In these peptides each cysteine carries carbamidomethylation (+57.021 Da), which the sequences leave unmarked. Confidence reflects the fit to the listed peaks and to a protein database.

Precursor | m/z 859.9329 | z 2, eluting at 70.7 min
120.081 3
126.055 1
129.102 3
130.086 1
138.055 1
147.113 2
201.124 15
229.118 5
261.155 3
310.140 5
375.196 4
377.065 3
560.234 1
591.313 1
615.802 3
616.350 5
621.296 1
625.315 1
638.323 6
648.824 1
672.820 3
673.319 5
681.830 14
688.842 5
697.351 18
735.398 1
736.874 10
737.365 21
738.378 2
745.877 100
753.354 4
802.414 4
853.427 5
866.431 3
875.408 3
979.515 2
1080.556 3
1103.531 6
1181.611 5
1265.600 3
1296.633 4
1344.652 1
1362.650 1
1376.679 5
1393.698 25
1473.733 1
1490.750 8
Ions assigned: y13^2+ at 745.877, y12 at 1393.698, y13-17^2+ at 737.365, y12^2+ at 697.351, a2 at 201.124, y13-18^2+ at 736.874, y13 at 1490.750, b10 at 1103.531, b2 at 229.118, y10 at 1181.611, internal-PPD at 310.140, b8 at 853.427, y12-17 at 1376.679, y5 at 616.350, y12-17^2+ at 688.842, y3 at 375.196, y11 at 1296.633, y14^2+ at 802.414, y6 at 753.354, y9 at 1080.556, y2 at 261.155, y7 at 866.431, y1-18 at 129.102, y8 at 979.515, y1 at 147.113, y10^2+ at 591.313, b12 at 1344.652, y13-17 at 1473.733, b6-18 at 621.296, y1-17 at 130.086, y11^2+ at 648.824, internal-PPDTTL at 625.315
Proposed peptide: DLPPDTTLLDLQNNK and a sodium ion in place of a proton (+21.982 Da), position not fixed by the fragments
Assignment confidence: probable, 90%
Precursor neutral mass: 1717.851 Da

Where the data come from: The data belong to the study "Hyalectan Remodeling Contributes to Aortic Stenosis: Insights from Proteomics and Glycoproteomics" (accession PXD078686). Biological source: Homo sapiens. Recorded for this sample: material: aortic valve leaflet; extract: 4 M guanidine hydrochloride extract (core matrisome), deglycosylated. Proteins were cut into peptides with trypsin. Fragmentation by HCD; spectra measured on Q Exactive HF.